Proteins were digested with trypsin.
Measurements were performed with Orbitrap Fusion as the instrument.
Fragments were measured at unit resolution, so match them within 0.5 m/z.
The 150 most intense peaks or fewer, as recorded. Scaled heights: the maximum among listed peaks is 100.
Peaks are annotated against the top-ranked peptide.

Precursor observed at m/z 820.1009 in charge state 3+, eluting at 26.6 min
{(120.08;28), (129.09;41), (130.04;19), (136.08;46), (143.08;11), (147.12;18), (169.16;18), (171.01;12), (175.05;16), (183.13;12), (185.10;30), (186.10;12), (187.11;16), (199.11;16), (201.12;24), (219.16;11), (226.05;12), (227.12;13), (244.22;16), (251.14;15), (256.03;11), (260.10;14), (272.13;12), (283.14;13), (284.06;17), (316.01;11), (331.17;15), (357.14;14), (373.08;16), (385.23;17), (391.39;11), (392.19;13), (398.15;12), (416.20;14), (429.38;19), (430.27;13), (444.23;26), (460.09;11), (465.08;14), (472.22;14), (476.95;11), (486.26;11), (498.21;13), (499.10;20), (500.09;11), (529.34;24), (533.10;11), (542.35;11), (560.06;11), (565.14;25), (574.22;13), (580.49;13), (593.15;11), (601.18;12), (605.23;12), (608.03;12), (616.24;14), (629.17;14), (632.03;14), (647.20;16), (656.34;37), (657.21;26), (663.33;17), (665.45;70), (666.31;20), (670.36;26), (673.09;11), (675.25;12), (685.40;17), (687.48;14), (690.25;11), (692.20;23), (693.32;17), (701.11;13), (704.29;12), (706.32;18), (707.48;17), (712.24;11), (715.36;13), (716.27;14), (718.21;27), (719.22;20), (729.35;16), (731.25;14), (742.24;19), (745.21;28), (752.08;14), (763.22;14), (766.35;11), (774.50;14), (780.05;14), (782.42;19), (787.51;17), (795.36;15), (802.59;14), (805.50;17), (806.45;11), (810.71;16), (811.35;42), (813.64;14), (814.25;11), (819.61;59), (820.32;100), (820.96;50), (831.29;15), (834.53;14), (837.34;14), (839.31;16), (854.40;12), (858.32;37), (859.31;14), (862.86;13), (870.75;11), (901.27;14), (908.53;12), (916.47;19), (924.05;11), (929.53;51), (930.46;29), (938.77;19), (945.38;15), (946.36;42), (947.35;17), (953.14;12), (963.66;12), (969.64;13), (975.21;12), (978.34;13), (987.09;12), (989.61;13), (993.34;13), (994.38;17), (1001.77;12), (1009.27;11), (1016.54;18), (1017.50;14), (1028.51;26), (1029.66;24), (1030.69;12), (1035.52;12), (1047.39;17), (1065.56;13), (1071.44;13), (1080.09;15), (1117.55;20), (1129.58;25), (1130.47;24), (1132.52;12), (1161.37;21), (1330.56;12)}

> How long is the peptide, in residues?
It contains 23 residues.

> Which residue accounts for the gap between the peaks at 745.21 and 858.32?
Gap of 113.11 observed, consistent with residue mass 113.08 for leucine or isoleucine (L/I).

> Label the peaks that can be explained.
y1 +K at 147.12; y2 +L at 260.10; y3 +A at 331.17; y5 +SD at 533.10; y6 +N at 647.20; y7 +A at 718.21; y8 +L at 831.29; y9 +D at 946.36; y10 +T at 1047.39; y11 +N at 1161.37; y13++ +PA at 665.45; b6 at 745.21; b7 +L at 858.32; b8 +A at 929.53; b9 +V at 1028.51; b10 +T at 1129.58; b10++ at 565.14; b13++ +PAN at 706.32; b18++ at 963.66; y1-H2O at 129.09; b7 isotope at 859.31; b8 isotope at 930.46; y9 isotope at 947.35

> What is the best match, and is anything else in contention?
KETC(cam)LILAVTPANTDLANSDALK
ID confidence: near certain, 99%

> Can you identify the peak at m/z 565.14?
m/z 565.14 is labelled b10++, which refers to the first 10 residues (KETCLILAVT), charge 2+.

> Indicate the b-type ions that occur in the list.
b6, b7, b8, b9, b10, b13 and b18.